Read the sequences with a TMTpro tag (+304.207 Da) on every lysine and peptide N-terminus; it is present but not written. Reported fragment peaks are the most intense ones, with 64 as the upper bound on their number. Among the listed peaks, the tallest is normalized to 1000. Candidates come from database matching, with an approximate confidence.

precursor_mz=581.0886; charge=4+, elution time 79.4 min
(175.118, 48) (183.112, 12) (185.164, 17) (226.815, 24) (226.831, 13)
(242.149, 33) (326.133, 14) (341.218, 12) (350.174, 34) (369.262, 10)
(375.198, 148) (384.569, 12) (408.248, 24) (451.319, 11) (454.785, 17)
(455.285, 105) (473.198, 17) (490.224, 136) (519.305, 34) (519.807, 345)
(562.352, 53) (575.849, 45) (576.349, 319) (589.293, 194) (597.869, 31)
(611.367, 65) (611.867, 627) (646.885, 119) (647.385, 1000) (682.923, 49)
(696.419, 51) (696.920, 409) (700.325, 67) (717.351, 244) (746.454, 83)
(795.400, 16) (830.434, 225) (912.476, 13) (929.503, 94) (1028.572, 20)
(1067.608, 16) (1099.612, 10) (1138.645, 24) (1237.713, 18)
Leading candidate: KGDEIAAVVLQVDAER
Conf.: near certain
Modifications: only the fixed ones
Formula: C89[13C]14H175N23[15N]4O32
Calculated mass: 2320.3248 Da
Matched intensity: 86%
Precursor neutral mass: 2320.325 Da
Order not shown by the fragments: G2-D3, A14-E15
Fragment assignments: 647.385: b7++ | 611.867: b6++ | 696.920: b8++ | 519.807: b4++ | 576.349: b5++ | 717.351: y6 | 830.434: y7 | 589.293: y5 | 375.198: y3 | 490.224: y4 | 455.285: b3++ | 929.503: y8 | 746.454: b9++ | 700.325: y6-NH3 | 175.118: y1 | 350.174: y6-H2O++ | 242.149: LQ internal | 1028.572: y9 | 473.198: y4-NH3 | 912.476: y8-NH3 | 341.218: VLQ internal | 369.262: b1++ | 1099.612: y10

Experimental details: Digestion enzyme: trypsin. Instrument | Orbitrap Fusion Lumos.